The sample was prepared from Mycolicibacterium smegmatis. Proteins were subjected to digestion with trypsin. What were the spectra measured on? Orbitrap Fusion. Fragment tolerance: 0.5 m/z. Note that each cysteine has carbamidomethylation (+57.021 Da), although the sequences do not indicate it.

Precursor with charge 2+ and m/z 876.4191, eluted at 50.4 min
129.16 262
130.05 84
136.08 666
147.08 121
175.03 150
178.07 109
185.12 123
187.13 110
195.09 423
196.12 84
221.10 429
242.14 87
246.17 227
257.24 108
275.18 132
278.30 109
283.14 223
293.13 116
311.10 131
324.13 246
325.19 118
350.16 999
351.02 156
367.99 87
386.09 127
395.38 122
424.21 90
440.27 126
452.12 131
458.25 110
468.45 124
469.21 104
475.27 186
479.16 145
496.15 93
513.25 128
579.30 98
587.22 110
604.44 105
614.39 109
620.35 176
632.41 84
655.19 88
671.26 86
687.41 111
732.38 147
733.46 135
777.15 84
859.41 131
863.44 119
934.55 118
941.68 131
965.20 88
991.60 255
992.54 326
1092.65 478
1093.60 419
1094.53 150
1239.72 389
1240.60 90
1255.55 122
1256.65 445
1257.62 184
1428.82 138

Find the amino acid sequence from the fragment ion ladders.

Precursor m/z = 876.4191, charge = 2+, neutral mass = 1750.824 Da.

y series, C-terminal end first, starting from the mass of water plus a proton (19.018):
y1 147.08: +128.06 = K/Q
y2 275.18: +128.10 = K/Q
y4 475.27: +200.09 = possibly A + E, or L/I + S, or T + V (order not shown)
y5 604.44: +129.17 = E
y? 732.38: +127.94 = possibly K/Q, or A + G (order not shown)
y? 863.44: +131.06 = M
y? 934.55: +71.11 = A
y? 991.60: +57.05 = G
y? 1092.65: +101.05 = T
y? 1239.72: +147.07 = F
From the final y ion to the whole peptide (MH+): 512.11 = a gap (residues unknown)

The b ladder begins at 1.007 (a proton) and is read from the N-terminus:
b2 221.10: +220.09 = possibly G + Y (order not shown)
b3 350.16: +129.06 = E
b4 513.25: +163.09 = Y

These steps get as far as (220.09 Da)EYFTGAM(127.94 Da)E(200.09 Da)(K/Q)(K/Q), leaving the gaps open.

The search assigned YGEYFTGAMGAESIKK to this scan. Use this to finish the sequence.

YG weighs 220.085, for the gap of 220.09.
GA weighs 128.059, for the gap of 127.94.
SI weighs 200.116, for the gap of 200.09.
Its calculated mass is 1750.824 Da, and the precursor gives 1750.824.

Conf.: 99%
Fragment ions: [(129.16, "y1-H2O"), (147.08, "y1"), (221.10, "b2"), (257.24, "y2-H2O"), (275.18, "y2"), (350.16, "b3"), (351.02, "b3 13C"), (458.25, "y4-NH3"), (475.27, "y4"), (513.25, "b4"), (604.44, "y5"), (620.35, "y12++"), (632.41, "a5"), (732.38, "y7"), (863.44, "y8"), (934.55, "y9"), (991.60, "y10"), (1092.65, "y11"), (1093.60, "y11 13C"), (1239.72, "y12"), (1240.60, "y12 13C")]